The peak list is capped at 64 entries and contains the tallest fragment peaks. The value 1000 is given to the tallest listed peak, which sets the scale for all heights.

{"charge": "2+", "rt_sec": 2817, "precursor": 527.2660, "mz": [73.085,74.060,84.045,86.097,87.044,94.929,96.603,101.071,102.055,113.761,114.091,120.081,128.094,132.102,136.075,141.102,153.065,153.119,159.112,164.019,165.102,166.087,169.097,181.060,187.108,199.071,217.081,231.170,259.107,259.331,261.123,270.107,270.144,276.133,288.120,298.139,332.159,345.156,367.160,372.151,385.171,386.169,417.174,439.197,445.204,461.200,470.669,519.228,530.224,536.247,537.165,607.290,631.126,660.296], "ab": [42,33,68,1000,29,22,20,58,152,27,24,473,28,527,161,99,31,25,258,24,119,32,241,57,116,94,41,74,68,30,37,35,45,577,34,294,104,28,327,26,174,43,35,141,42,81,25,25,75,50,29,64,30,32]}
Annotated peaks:
| m/z | ion |
|---|---|
| 132.10 | y1 +L |
| 231.17 | y2 +V |
| 276.13 | b2 +FQ |
| 439.20 | b3 +Y |
| 536.25 | b4 +P |
| 607.29 | b5 +A |
| 114.09 | y1-H2O |
| 259.11 | b2-NH3 |
| 519.23 | b4-NH3 |
| 141.10 | int. PA-CO |
| 159.11 | int. SV-CO |
| 169.10 | int. PA |
| 187.11 | int. SV |
| 199.07 | int. ES-H2O |
| 217.08 | int. ES |
| 261.12 | int. YP |
| 270.11 | int. AES-H2O |
| 288.12 | int. AES |
| 298.14 | int. PAE |
| 332.16 | int. YPA |
| 385.17 | int. PAES |
| 461.20 | int. YPAE |
| 84.05 | E-H2O immonium |
| 86.10 | L/I immonium |
| 101.07 | Q immonium |
| 102.06 | E immonium |
| 120.08 | F immonium |
| 136.08 | Y immonium |
Sequence: FQYPAESVL (almost certain, 99%)
Mods: none
Formula: C50H72N10O15
Monoisotopic mass: 1052.5179 Da
Precursor error: -0.4 ppm
Bonds covered: 6 of 8
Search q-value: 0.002
Taxon: Homo sapiens
Measured neutral mass: 1052.517 Da
Order taken from the database: F1-Q2, E6-S7

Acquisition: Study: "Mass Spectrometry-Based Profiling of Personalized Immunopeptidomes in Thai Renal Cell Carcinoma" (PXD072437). Sample species: Homo sapiens. Tissue pulverised and lysed; HLA class I complexes immunopurified with W6/32 antibody on Protein G; peptides eluted in 10% acetic acid; offline RP-HPLC into 11 pooled fractions; nano LC-MS/MS on Q Exactive, label-free. The sample: material: kidney tumour tissue; clinical group: renal cell carcinoma; extract: HLA class I immunopeptides (W6/32 immunoprecipitation); fraction: 5. These are peptides measured without any protease digest. Instrument = Q Exactive HF.